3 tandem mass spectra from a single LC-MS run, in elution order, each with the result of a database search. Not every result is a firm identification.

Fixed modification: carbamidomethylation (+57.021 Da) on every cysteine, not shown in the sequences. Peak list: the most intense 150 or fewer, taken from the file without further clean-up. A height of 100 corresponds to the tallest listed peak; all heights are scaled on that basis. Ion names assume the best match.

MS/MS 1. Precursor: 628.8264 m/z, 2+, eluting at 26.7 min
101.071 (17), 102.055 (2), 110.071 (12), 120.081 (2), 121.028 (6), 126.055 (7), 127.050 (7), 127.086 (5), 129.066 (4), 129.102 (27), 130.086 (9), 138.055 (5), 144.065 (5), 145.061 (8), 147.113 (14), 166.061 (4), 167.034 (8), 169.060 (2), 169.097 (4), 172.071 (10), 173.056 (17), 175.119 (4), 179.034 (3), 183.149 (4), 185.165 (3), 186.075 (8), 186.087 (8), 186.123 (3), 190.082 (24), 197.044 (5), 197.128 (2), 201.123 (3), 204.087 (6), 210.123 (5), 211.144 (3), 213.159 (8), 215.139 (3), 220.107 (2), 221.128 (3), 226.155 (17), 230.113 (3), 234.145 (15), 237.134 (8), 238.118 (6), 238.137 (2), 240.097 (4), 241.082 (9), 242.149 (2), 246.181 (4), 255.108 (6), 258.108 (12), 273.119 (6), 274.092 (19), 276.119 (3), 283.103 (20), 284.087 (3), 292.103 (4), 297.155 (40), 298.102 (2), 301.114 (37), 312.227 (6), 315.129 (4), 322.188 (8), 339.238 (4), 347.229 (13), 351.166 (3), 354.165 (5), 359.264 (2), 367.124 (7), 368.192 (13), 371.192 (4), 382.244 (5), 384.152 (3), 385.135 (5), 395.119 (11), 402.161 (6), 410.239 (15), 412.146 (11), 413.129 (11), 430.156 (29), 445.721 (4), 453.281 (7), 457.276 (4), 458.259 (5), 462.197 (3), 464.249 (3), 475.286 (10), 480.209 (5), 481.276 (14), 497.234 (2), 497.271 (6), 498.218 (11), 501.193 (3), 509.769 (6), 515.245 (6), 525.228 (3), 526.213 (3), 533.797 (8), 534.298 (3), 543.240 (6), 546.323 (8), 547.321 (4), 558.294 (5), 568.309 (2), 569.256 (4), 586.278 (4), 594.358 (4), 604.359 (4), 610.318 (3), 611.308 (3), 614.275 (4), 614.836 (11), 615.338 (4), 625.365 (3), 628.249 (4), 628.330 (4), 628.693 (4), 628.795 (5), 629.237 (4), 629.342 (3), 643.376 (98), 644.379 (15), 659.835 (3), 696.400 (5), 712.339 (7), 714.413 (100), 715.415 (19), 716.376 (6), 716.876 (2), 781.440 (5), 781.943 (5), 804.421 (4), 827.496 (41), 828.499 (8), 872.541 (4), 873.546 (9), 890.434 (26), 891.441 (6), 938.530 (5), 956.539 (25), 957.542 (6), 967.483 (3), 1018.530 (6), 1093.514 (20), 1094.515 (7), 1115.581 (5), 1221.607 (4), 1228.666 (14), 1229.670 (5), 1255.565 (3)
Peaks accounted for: 101.071 imm(Q), 102.055 imm(E), 129.102 y1-H2O, 130.086 y1-NH3, 145.061 a2, 147.113 y1, 169.097 int AP, 173.056 b2, 186.087 int GQ, 201.123 int IS, 230.113 int QE-CO, 234.145 y2, 240.097 int QE-H2O, 242.149 int QI, 258.108 int QE, 273.119 a3, 283.103 b3-H2O, 284.087 b3-NH3, 297.155 int PAQ, 301.114 b3, 315.129 int GQE, 322.188 y6²⁺, 347.229 y3, 368.192 int APAQ, 371.192 int QEI, 402.161 a4, 410.239 int PAQI, 412.146 b4-H2O, 413.129 b4-NH3, 430.156 b4, 457.276 y4-H2O, 458.259 y4-NH3, 475.286 y4, 497.271 int PAQIS, 515.245 a5, 525.228 b5-H2O, 526.213 b5-NH3, 533.797 y10-H2O²⁺, 534.298 y10-H2O²⁺ isotope, 543.240 b5, 546.323 y5, 586.278 a6, 614.275 b6, 625.365 y6-H2O, 643.376 y6, 644.379 y6 isotope, 696.400 y7-H2O, 714.413 y7, 715.415 y7 isotope, 827.496 y8, 828.499 y8 isotope, 938.530 y9-H2O, 956.539 y9, 957.542 y9 isotope, 1093.514 b11-NH3, 1094.515 b11-NH3 isotope
Proposed peptides:
- N[Deamidated]GQEIAPAQISK - near certain, 98%
Chemical formula: C53H89N15O20 | Backbone bonds with an ion: 10 of 11 | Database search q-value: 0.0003 | Order not shown by the fragments: N1-G2

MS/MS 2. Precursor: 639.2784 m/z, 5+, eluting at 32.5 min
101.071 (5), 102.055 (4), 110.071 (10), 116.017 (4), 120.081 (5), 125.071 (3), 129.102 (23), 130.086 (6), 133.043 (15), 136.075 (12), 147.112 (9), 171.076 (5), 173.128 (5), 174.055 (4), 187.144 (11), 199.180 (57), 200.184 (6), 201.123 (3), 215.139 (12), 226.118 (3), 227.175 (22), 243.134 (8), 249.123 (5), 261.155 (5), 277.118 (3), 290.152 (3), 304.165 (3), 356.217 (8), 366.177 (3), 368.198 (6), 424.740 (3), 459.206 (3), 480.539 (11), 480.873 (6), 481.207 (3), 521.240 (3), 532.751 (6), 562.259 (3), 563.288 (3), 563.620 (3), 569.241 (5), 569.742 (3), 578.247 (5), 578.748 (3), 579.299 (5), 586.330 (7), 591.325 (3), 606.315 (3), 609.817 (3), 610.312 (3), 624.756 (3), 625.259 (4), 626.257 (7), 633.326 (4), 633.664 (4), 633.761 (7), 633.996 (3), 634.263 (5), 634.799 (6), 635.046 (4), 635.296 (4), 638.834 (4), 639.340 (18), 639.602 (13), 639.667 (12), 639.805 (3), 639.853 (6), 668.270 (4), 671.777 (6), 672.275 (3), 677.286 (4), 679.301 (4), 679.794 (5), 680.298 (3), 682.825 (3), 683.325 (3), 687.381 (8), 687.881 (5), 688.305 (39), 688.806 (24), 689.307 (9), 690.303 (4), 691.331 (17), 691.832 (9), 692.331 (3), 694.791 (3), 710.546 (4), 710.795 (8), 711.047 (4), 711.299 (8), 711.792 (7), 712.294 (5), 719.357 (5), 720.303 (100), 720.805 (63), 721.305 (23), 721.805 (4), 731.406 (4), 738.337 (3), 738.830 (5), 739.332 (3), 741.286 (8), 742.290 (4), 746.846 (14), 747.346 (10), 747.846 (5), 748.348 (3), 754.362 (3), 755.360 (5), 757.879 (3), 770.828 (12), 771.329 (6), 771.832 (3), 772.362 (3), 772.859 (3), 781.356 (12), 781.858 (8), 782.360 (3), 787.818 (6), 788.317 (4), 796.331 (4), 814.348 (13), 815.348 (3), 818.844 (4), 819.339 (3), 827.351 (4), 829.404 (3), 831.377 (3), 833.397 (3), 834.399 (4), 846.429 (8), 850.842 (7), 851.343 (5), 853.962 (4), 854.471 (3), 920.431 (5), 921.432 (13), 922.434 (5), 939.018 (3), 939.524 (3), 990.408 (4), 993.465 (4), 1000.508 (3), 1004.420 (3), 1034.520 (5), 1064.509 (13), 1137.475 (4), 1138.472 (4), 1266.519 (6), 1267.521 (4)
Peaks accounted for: 101.071 imm(Q), 102.055 imm(E), 110.071 imm(H), 120.081 imm(F), 129.102 y1-H2O, 130.086 y1-NH3, 133.043 imm(C(cam)), 136.075 imm(Y), 147.112 y1, 199.180 a2, 200.184 a2 isotope, 227.175 b2, 261.155 y2, 356.217 b3, 480.539 y11³⁺, 480.873 y11³⁺ isotope, 481.207 y11³⁺ 2nd isotope, 562.259 y4-CH4SO, 626.257 y4, 671.777 y10²⁺, 672.275 y10²⁺ isotope, 677.286 y5-CH4SO, 688.305 y11-CH4SO²⁺, 688.806 y11-CH4SO²⁺ isotope, 689.307 y11-CH4SO²⁺ 2nd isotope, 720.303 y11²⁺, 720.805 y11²⁺ isotope, 721.305 y11²⁺ 2nd isotope, 721.805 y11²⁺ 3rd isotope, 738.337 b12-NH3²⁺, 738.830 y12-CH4SO²⁺, 739.332 y12-CH4SO²⁺ isotope, 741.286 y5, 742.290 y5 isotope, 746.846 b12²⁺, 747.346 b12²⁺ isotope, 747.846 b12²⁺ 2nd isotope, 748.348 b12²⁺ 3rd isotope, 770.828 y12²⁺, 771.329 y12²⁺ isotope, 771.832 y12²⁺ 2nd isotope, 818.844 y13-CH4SO²⁺, 819.339 y13-CH4SO²⁺ isotope, 850.842 y13²⁺, 851.343 y13²⁺ isotope
Proposed peptides:
- LIEFYKHESCGQCTPCREGVDW[Dioxidation]M[Oxidation]NK - toss-up, 40%

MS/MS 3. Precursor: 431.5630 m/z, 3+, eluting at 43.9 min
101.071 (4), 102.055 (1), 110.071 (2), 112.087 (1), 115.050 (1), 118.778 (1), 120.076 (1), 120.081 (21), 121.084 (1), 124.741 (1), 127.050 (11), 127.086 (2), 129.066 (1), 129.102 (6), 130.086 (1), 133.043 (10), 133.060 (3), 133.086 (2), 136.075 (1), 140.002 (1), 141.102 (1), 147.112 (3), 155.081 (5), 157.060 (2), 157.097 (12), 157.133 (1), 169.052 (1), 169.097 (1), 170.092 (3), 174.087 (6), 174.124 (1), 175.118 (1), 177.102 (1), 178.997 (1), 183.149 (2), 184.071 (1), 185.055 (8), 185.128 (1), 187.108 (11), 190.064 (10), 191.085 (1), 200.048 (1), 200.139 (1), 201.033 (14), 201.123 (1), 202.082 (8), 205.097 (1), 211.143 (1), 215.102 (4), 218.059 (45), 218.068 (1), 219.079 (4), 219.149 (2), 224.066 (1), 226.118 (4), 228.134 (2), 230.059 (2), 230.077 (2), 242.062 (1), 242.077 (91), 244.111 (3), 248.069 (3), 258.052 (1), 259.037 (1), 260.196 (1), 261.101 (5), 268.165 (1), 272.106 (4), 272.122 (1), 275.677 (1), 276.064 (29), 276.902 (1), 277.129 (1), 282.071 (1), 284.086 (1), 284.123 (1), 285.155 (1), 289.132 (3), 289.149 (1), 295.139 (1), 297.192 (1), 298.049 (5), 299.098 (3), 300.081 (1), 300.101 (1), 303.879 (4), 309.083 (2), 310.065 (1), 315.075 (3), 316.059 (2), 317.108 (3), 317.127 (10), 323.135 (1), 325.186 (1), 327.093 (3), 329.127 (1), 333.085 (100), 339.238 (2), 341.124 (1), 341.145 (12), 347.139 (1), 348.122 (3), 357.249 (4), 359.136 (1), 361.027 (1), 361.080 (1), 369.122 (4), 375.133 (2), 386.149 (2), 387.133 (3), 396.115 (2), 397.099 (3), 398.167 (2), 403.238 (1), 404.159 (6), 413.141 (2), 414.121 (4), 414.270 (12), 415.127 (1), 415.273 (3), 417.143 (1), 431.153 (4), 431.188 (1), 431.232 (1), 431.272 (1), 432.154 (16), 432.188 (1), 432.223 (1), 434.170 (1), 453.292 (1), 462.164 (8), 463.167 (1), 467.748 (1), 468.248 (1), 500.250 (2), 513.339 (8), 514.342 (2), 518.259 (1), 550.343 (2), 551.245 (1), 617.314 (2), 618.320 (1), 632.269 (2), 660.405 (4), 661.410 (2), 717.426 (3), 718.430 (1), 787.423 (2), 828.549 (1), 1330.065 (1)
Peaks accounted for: 102.055 imm(E), 120.081 imm(F), 121.084 imm(F) isotope, 129.102 y1-H2O, 130.086 y1-NH3, 147.112 y1, 155.081 b2-CH4SO, 191.085 a2, 219.079 b2, 260.196 y2, 284.123 b3-CH4SO, 339.238 y3-H2O, 348.122 b3, 357.249 y3, 398.167 b4-CH4SO, 414.270 y4, 415.273 y4 isotope, 434.170 a4, 462.164 b4, 463.167 b4 isotope, 513.339 y5, 514.342 y5 isotope, 632.269 b6, 660.405 y6, 661.410 y6 isotope, 717.426 y7, 718.430 y7 isotope
Proposed peptides:
- M[Oxidation]AENLGFVGPLK selected as M+1 - very likely, 90%
Chemical formula: C58H94N14O17S | Backbone bonds with an ion: 10 of 11 | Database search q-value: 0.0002 | Order not shown by the fragments: M1-A2

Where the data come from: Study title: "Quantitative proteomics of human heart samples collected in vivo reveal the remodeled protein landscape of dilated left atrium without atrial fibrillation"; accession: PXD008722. The sample comes from Homo sapiens. The sample: material: right atrium biopsy; clinical group: mitral valve regurgitation; fraction: 3. The proteins had been digested by trypsin. The peptide ions were fragmented by HCD; the mass spectrometer was Q Exactive.